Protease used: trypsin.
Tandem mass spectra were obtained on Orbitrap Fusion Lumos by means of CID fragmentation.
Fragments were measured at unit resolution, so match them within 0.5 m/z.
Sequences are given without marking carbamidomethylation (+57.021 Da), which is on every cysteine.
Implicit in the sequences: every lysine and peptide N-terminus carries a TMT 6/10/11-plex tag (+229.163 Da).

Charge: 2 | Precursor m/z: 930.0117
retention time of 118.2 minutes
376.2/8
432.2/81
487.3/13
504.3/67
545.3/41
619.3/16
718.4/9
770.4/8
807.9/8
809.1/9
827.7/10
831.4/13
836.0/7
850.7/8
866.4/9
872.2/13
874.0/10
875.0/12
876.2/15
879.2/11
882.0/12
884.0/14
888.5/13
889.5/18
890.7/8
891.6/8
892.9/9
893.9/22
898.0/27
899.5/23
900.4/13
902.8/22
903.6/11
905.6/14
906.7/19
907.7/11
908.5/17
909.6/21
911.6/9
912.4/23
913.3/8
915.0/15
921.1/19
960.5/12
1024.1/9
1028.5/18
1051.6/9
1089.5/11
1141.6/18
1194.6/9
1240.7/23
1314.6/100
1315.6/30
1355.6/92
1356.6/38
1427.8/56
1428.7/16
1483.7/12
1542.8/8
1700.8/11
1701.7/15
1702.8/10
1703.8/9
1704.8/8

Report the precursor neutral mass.
First m/z − 1.00728, then × 2: 1858.009 Da.

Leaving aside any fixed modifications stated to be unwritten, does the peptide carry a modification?
Nope.

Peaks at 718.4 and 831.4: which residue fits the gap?
Here the gap is 113.0, a match for leucine or isoleucine (L/I) with its residue mass of 113.1.

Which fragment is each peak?
y_1 (376.2); y_2 (504.3); y_3 (619.3); y_4 (718.4); y_5 (831.4); y_6 (960.5); y_7 (1089.5); y_9 (1314.6); y_10 (1427.8); y_11 (1542.8); b_2 (432.2); b_3 (545.3); b_5 (770.4); b_6 (899.5); b_7 (1028.5); b_8 (1141.6); b_9 (1240.7); b_10 (1355.6); b_11 (1483.7); y_2-17 (487.3); precursor-18^2 (921.1); b_6 isotope (900.4); y_9 isotope (1315.6); b_10 isotope (1356.6); y_10 isotope (1428.7)

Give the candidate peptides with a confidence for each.
SDLPQEELVDQK
ID confidence: 99%

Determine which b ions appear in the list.
b2, b3, b5, b6, b7, b8, b9, b10 and b11.

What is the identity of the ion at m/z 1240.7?
The ion b_9 gives the peak at m/z 1240.7; it corresponds to the first 9 residues (SDLPQEELV), charge 1+.

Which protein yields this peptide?
Complement factor I (Cfi, Q61129), residues 24 to 35.